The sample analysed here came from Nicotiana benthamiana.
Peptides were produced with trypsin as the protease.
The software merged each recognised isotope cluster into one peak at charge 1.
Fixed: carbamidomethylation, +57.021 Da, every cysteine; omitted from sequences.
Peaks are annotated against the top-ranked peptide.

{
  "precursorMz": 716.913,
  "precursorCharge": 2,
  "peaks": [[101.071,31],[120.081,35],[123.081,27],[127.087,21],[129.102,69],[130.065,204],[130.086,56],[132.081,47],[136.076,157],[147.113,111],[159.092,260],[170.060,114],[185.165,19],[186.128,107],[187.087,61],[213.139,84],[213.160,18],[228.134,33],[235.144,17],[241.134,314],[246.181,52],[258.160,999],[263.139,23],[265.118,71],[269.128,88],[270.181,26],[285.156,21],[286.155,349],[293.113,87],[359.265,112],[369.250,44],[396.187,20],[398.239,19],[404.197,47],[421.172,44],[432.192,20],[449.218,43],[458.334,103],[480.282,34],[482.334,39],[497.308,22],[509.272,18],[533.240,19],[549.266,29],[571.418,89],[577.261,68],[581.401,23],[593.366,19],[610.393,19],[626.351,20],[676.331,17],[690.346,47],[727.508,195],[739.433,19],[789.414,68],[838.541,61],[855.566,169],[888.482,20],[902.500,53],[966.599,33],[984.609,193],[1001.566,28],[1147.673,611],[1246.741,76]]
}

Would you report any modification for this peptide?
Modifications to report: none.

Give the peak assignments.
147.113 (y1); 246.181 (y2); 359.265 (y3); 458.334 (y4); 571.418 (y5); 727.508 (y7); 855.566 (y8); 984.609 (y9); 1147.673 (y10); 1246.741 (y11); 286.155 (b2); 449.218 (b3); 129.102 (y1-H2O); 130.086 (y1-NH3); 838.541 (y8-NH3); 966.599 (y9-H2O); 258.160 (a2); 185.165 (int VI-CO); 213.160 (int VI); 235.144 (int VY-CO); 263.139 (int VY); 265.118 (int YE-CO); 270.181 (int GVI); 285.156 (int QGV); 293.113 (int YE); 369.250 (int GVIV); 398.239 (int QGVI); 421.172 (int YEQ); 101.071 (Q immonium); 136.076 (Y immonium); 159.092 (W immonium)

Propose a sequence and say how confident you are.
1. WVYEQGVIVLVK [confident, 99%]

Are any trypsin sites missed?
Missed cleavages: none.

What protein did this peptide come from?
Methylecgonone reductase-like (LOC104224214, A0A1U7WIQ0, Nicotiana sylvestris), residues 255 to 266.

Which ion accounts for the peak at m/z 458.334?
The peak at m/z 458.334 is y4: the last 4 residues (VLVK), charge 1+.

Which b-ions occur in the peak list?
b2 and b3.